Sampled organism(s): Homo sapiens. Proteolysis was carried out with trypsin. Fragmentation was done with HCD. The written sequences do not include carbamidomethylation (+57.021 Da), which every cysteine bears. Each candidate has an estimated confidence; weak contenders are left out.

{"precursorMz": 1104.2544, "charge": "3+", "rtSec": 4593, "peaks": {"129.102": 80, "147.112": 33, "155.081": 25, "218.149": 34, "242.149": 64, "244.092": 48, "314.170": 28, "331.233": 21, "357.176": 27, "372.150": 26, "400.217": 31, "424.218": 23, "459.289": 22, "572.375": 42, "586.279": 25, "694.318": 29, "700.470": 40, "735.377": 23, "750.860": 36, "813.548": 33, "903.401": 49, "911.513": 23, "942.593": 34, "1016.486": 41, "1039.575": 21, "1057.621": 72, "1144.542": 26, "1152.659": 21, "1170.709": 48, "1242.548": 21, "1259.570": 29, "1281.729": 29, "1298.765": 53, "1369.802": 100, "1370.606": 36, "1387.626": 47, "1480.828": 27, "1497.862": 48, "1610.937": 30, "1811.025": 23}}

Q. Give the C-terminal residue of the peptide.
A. K, lysine.

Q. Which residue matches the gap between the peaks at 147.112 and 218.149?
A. Observed 71.037, residue mass 71.037, matched to alanine (A).

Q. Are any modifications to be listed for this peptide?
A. Yes, the peptide carries carbamylation on the N-terminus.

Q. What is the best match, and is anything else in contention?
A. (carb)-KLDGETTDLQDQIAELQAQIDELKLQLAK
Est. probability: 99%

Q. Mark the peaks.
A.
* 147.112 = y1
* 218.149 = y2
* 331.233 = y3
* 459.289 = y4
* 572.375 = y5
* 700.470 = y6
* 813.548 = y7
* 942.593 = y8
* 1057.621 = y9
* 1170.709 = y10
* 1298.765 = y11
* 1369.802 = y12
* 1497.862 = y13
* 1610.937 = y14
* 1811.025 = y16
* 400.217 = b3
* 586.279 = b5
* 903.401 = b8
* 1016.486 = b9
* 1144.542 = b10
* 1259.570 = b11
* 1387.626 = b12
* 694.318 = b12++
* 750.860 = b13++
* 129.102 = y1-H2O
* 1281.729 = y11-NH3
* 1480.828 = y13-NH3
* 1242.548 = b11-NH3
* 1370.606 = b12-NH3
* 242.149 = LQ internal
* 244.092 = QD internal
* 314.170 = IAE internal
* 357.176 = DLQ internal
* 372.150 = QDQ internal

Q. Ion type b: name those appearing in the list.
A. b3, b5, b8, b9, b10, b11, b12 and b13.

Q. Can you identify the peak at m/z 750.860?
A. m/z 750.860 = b13++; the first 13 residues (KLDGETTDLQDQI), charge 2+.

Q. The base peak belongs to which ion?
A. At m/z 1369.802: y12, corresponding to the last 12 residues (AQIDELKLQLAK), charge 1+.